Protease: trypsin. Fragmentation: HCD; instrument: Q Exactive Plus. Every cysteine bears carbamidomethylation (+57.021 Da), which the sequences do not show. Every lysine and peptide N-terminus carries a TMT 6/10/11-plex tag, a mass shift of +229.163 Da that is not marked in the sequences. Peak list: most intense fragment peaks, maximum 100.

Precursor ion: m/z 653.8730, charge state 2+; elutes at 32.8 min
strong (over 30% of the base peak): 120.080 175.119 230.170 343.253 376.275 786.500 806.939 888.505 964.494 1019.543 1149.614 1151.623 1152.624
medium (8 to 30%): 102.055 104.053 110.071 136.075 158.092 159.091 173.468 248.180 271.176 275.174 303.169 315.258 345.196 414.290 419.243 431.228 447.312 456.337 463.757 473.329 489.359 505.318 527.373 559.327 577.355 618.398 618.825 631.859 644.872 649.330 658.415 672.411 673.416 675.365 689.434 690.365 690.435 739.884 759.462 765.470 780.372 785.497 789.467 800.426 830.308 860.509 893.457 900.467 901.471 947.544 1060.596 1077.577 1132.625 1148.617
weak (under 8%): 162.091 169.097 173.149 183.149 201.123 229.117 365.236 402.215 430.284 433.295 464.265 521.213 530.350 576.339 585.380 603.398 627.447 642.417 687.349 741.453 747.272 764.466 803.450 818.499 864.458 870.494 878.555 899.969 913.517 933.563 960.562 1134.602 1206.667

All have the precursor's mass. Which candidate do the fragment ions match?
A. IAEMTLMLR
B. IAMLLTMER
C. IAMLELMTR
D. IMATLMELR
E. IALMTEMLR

Pick E, IALMTEMLR.

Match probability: 99%
Labelled peaks:
| m/z | ion |
|---|---|
| 230.170 | whole tag |
| 964.494 | y8 |
| 888.505 | b6 |
| 175.119 | y1 |
| 343.253 | b1 |
| 1019.543 | b7 |
| 315.258 | a1 |
| 414.290 | b2 |
| 527.373 | b3 |
| 658.415 | b4 |
| 893.457 | y7 |
| 419.243 | y3 |
| 759.462 | b5 |
| 780.372 | y6 |
| 271.176 | y2-NH3 |
| 104.053 | immonium M |
| 102.055 | immonium E |
| 1132.625 | b8 |
| 860.509 | a6 |
| 649.330 | y5 |
| 158.092 | y1-NH3 |
| 644.872 | parent-H2O²⁺ |
| 402.215 | y3-NH3 |
| 870.494 | b6-H2O |
| 741.453 | b5-H2O |